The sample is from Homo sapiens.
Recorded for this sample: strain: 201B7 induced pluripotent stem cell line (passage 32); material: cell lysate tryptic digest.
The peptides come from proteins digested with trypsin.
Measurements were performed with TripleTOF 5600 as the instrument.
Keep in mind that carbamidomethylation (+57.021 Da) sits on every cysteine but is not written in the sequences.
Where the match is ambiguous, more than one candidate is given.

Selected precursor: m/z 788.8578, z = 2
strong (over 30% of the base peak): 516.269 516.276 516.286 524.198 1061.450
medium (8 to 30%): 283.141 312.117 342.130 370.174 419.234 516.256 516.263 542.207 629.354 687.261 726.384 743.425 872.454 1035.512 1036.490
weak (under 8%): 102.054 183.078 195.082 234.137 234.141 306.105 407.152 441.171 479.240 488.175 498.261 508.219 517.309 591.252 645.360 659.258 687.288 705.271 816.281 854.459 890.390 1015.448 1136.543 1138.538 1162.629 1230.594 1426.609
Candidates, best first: {"[Gln->pyro-Glu]-QAEETYENIPGQSK": "confident, 99%"}
Chemical formula: C67H101N17O27; Monoisotopic mass: 1575.7053 Da; Error: -2.7 ppm; Explained intensity: 50%; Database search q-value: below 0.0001; Protein match: Importin-5 (IPO5, O00410); Protein positions: 28-41; Species: Homo sapiens; Precursor neutral mass: 1575.701 Da
Assigned peaks: 102.054 -> immonium E; 183.078 -> b2; 234.141 -> y2; 283.141 -> internal PGQ; 312.117 -> b3; 370.174 -> internal PGQS; 407.152 -> internal YEN; 498.261 -> y5-H2O; 516.276 -> y5; 524.198 -> b5-H2O; 542.207 -> b5; 629.354 -> y6; 687.261 -> b6-H2O; 705.271 -> b6; 726.384 -> y7-NH3; 872.454 -> y8; 1035.512 -> y9; 1061.450 -> b9; 1136.543 -> y10